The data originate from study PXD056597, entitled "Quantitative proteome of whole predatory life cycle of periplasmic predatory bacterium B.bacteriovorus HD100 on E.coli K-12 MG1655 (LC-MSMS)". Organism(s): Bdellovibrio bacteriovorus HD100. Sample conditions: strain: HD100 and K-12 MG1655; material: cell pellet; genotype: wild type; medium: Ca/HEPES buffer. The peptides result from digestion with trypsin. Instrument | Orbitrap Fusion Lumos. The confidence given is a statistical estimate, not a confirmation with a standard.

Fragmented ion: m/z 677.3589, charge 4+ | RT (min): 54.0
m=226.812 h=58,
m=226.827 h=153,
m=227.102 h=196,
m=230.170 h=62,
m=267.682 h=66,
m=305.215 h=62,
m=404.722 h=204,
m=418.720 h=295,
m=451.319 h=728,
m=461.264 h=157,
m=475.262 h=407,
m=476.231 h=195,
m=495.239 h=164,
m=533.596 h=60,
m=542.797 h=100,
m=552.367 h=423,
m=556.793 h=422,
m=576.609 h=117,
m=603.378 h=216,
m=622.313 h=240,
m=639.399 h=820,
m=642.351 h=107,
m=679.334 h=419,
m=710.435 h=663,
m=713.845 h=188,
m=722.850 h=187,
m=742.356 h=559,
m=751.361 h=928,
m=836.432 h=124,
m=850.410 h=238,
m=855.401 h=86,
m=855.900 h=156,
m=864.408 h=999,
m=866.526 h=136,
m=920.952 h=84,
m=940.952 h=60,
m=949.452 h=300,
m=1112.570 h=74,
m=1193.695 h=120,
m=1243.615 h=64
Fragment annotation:
* 451.319 = y1
* 552.367 = y2
* 639.399 = y3
* 710.435 = y4
* 866.526 = y6
* 642.351 = b3
* 836.432 = b5
* 418.720 = b5^2+
* 475.262 = b6^2+
* 1112.570 = b7
* 556.793 = b7^2+
* 1243.615 = b8
* 622.313 = b8^2+
* 679.334 = b9^2+
* 722.850 = b10^2+
* 751.361 = b11^2+
* 533.596 = b12^3+
* 864.408 = b13^2+
* 576.609 = b13^3+
* 920.952 = b14^2+
* 949.452 = b15^2+
* 267.682 = y2-H2O^2+
* 713.845 = b10-H2O^2+
* 742.356 = b11-H2O^2+
* 855.401 = b13-H2O^2+
* 855.900 = b13-NH3^2+
* 940.952 = b15-NH3^2+
* 227.102 = PE internal
* 305.215 = tag ion
Candidate: [+304.2071]-EAHGHLYMNSGPEIGVASTK[+304.2071] (confidence 0.99)
PTMs: a TMTpro tag on the N-terminus and a TMTpro tag on K20
Precursor mass error: -1.0 ppm
Neutral mass: 2705.406 Da